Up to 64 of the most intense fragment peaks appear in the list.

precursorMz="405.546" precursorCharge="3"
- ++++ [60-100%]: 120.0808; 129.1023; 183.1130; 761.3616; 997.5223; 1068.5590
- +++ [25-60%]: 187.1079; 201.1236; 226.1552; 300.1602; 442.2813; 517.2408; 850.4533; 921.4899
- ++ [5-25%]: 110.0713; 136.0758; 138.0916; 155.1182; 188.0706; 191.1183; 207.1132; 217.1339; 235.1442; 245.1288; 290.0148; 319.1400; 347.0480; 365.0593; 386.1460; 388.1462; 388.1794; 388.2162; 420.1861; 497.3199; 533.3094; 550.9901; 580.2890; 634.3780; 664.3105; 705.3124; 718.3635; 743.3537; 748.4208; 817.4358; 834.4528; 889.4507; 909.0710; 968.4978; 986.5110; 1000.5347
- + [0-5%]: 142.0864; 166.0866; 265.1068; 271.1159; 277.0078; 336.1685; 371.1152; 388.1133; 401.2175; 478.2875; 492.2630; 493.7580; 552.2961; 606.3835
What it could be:
1) EVPKPFPTHY | almost certain
Formula: C59H83N13O15; Share of listed intensity explained: 46%; Backbone bonds with an ion: 7 of 9; Protein match: Poly(ADP-ribose) glycohydrolase (PARG, Q86W56); Protein positions: 493-502; Residues whose order the peaks leave open: E1-V2, H9-Y10
Matched peaks: y(9)-NH3 at 1068.56; imm. F at 120.08; y(6) at 761.36; y(4) at 517.24; internal PK at 226.16; a(2) at 201.12; y(2) at 319.14; imm. H at 110.07; imm. Y at 136.08; y(8) at 986.51; y(3) at 420.19; internal PF-CO at 217.13; y(8)-H2O at 968.50; y(7) at 889.45; b(5)-H2O at 533.31; internal PFPTH at 580.29; y(5) at 664.31; y(6)-H2O at 743.35; internal PF at 245.13; internal PTH at 336.17; y(8) 2+ at 493.76

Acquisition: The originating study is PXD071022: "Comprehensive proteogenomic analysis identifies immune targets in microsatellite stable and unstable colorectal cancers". The sample is from Homo sapiens. The peptides were measured without protease digestion. Analysis was carried out on Orbitrap Ascend.